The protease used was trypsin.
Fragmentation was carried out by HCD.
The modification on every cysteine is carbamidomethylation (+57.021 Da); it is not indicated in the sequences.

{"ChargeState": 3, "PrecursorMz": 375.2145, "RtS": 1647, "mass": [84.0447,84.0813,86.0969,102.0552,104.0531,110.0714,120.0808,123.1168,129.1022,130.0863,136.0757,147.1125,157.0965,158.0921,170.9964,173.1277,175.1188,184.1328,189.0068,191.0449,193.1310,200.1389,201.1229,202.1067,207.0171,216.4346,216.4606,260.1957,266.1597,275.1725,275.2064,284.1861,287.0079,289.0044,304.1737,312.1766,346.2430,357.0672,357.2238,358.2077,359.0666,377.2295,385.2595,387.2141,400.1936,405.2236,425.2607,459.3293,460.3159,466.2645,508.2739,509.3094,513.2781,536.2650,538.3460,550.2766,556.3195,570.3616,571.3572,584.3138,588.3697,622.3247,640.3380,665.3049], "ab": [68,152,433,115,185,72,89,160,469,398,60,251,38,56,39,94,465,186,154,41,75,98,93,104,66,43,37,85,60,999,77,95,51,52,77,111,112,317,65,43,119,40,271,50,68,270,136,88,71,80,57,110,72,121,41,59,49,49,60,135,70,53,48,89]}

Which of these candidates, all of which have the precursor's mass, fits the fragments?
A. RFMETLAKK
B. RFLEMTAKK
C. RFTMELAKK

(C)
The b and y ion matches total 6 for A, 4 for B and 9 for C.

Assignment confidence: very strong, 99%
Interpreted peaks: 84.04: immonium E-H2O; 84.08: immonium K-NH3; 86.10: immonium L/I; 102.06: immonium E; 104.05: immonium M; 120.08: immonium F; 129.10: y1-H2O+; 130.09: y1-NH3+; 147.11: y1+; 275.21: y2+; 304.17: b2+; 346.24: y3+; 377.23: a3+; 387.21: b3-H2O+; 405.22: b3+; 459.33: y4+; 536.27: b4+; 570.36: y5-H2O+; 588.37: y5+; 665.30: b5+